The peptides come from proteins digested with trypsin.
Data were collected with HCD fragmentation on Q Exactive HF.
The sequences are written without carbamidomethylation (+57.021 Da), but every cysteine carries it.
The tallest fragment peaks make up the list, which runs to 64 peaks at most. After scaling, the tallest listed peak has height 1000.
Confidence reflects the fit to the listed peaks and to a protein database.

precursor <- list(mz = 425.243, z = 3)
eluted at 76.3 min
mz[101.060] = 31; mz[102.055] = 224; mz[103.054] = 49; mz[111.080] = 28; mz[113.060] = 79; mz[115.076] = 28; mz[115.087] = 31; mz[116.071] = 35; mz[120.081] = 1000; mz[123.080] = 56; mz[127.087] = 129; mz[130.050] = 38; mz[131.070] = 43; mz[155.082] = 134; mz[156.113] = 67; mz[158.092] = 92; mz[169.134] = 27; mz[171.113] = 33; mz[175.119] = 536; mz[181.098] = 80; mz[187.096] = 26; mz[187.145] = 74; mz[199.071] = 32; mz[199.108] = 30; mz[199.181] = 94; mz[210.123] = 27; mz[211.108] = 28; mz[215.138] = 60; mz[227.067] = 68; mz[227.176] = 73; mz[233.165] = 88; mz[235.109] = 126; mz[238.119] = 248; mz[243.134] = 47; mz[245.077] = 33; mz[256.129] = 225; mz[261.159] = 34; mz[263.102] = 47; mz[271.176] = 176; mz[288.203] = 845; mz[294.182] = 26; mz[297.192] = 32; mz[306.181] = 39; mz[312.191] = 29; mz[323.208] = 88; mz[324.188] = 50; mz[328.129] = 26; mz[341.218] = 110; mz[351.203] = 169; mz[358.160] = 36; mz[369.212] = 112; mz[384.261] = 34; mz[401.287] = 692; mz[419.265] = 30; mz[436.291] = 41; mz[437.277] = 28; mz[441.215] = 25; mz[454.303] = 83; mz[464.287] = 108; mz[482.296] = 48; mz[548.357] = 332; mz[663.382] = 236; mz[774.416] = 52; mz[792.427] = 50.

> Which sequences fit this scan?
1) GPTLLEDFILR, probability 99%

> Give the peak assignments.
imm(F) 120.081, y2 288.203, y3 401.287, y1 175.119, y4 548.357, b3-H2O 238.119, y5 663.382, b3 256.129, imm(E) 102.055, y2-NH3 271.176, b4-H2O 351.203, b2 155.082, a2 127.087, int. DF-CO 235.109, b4 369.212, a4 341.218, b5-H2O 464.287, int. LL-CO 199.181, y1-NH3 158.092, int. FI-CO 233.165, a5 454.303, int. PT-H2O 181.098, int. TL-CO 187.145, int. LL 227.176, int. ED-H2O 227.067, int. TL 215.138, y6-H2O 774.416, y6 792.427, b5 482.296, int. LE 243.134, int. DF 263.102, int. LED 358.160, y3-NH3 384.261, int. FI 261.159, int. ED 245.077, int. PT-CO 171.113, int. PT 199.108, int. PTL 312.191, int. PTL-H2O 294.182

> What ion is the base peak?
mz=120.081; ion=imm(F); description=the immonium ion of phenylalanine

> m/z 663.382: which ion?
m/z 663.382 is due to y5, that is, the last 5 residues (DFILR), charge 1+.

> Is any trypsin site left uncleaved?
It has none.

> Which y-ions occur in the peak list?
y1, y2, y3, y4, y5 and y6.